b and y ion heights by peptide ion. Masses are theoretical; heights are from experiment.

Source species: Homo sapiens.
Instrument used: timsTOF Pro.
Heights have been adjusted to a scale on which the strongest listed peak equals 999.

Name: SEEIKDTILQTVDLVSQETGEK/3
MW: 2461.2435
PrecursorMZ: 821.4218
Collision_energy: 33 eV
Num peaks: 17
434.2245 999 y4
459.2086 930 b4
563.2672 469 y5
579.3061 577 b10^2+
602.8064 561 y11^2+
691.3257 830 y6
717.3596 500 y13^2+
773.9016 845 y14^2+
778.3577 338 y7
793.4196 692 b14^2+
803.3781 377 b7
830.4436 515 y15^2+
877.4261 369 y8
916.4622 346 b8
990.5102 768 y9
1105.5371 860 y10
1472.7479 546 b13

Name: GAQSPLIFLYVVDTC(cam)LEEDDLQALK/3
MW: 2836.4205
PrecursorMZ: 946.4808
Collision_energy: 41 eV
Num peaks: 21
260.1969 898 y2
331.2340 579 y3
459.2926 362 y4
554.2933 579 b6
587.3035 695 y10^2+
667.3188 854 y11^2+
667.3774 615 b7
802.4305 456 y7
814.4457 478 b8
874.4246 876 y15^2+
927.5298 637 b9
931.4731 999 y8
1012.4983 181 y17^2+
1060.5157 239 y9
1090.5931 695 b10
1173.5997 572 y10
1189.6616 470 b11
1291.1589 543 y22^2+
1333.6304 261 y11
1403.7570 145 b13
1549.7051 239 y13

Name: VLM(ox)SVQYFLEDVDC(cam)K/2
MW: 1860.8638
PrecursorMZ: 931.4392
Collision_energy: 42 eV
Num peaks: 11
422.1704 443 y3
447.2272 999 b4
521.2388 217 y4
546.2956 990 b5
636.2657 704 y5
674.3542 617 b6
765.3083 660 y6
878.3924 808 y7
1025.4608 599 y8
1188.5242 704 y9
1316.5828 382 y10